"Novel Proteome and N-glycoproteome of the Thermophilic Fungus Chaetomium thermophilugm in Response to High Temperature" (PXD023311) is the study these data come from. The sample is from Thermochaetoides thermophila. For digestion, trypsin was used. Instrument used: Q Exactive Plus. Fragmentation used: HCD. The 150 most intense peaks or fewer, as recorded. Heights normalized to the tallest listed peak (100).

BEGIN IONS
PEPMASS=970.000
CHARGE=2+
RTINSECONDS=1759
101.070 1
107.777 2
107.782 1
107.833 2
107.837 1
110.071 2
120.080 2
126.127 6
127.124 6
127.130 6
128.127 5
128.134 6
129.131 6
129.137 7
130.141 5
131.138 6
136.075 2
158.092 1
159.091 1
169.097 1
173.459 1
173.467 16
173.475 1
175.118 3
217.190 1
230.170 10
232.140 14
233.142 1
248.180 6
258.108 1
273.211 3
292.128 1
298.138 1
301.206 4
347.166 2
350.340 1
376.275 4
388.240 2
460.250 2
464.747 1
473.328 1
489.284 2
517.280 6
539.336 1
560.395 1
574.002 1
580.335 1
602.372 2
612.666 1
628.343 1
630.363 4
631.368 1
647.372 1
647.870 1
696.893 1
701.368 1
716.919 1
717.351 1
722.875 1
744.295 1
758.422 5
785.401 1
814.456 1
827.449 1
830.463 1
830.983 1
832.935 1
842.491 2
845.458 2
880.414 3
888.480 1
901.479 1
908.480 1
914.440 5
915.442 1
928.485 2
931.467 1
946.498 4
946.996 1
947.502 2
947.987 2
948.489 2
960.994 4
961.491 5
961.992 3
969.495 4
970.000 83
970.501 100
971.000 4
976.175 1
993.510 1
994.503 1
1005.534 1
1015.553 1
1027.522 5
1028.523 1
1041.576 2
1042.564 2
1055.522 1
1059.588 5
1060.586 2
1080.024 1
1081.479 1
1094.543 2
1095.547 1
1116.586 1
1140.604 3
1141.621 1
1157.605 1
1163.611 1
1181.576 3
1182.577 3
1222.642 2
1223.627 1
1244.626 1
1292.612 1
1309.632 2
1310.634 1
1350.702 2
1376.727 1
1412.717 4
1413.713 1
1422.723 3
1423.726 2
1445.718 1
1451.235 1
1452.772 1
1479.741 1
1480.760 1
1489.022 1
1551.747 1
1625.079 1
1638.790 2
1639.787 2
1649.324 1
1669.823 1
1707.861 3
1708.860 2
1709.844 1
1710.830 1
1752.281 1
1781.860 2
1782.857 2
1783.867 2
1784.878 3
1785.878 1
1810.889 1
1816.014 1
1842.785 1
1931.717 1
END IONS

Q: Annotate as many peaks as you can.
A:
175.12 → y1+
232.14 → y2+
347.17 → y3+
460.25 → y4+
717.35 → y6+
880.41 → y7+
1094.54 → y9+
1181.58 → y10+
1309.63 → y11+
1422.72 → y12+
1551.75 → y13+
1638.79 → y14+
301.21 → b1+
388.24 → b2+
517.28 → b3+
630.36 → b4+
758.42 → b5+
845.46 → b6+
946.50 → b7+
1059.59 → b8+
1222.64 → b9+
1350.70 → b10+
1479.74 → b11+
1707.86 → b13+
158.09 → y1-NH3+
1292.61 → y11-NH3+
827.45 → b6-H2O+
928.49 → b7-H2O+
1041.58 → b8-H2O+
1042.56 → b8-NH3+
273.21 → a1+
489.28 → a3+
602.37 → a4+
960.99 → precursor-H2O++
970.00 → precursor++
258.11 → internal QE
292.13 → internal YQ
101.07 → Q immonium
136.08 → Y immonium
230.17 → whole tag
126.13 → reporter
127.12 → reporter
127.13 → reporter
128.13 → reporter
128.13 → reporter
129.13 → reporter
129.14 → reporter
130.14 → reporter
131.14 → reporter
233.14 → y2+ M+1
631.37 → b4+ M+1
947.50 → b7+ M+1
961.49 → precursor-H2O++ M+1
961.99 → precursor-H2O++ M+2
970.50 → precursor++ M+1
971.00 → precursor++ M+2
1060.59 → b8+ M+1
1095.55 → y9+ M+1
1182.58 → y10+ M+1
1310.63 → y11+ M+1
1423.73 → y12+ M+1
1639.79 → y14+ M+1
1708.86 → b13+ M+1

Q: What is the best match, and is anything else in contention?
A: (+229.16)-ASELQSTIYQELDGR, 99%

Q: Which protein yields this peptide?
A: Exocyst complex component SEC5 (CTHT_0033650, G0S5U5, Chaetomium thermophilum), residues 955 to 969.

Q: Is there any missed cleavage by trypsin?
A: The peptide contains none.

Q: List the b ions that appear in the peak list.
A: b1, b2, b3, b4, b5, b6, b7, b8, b9, b10, b11 and b13.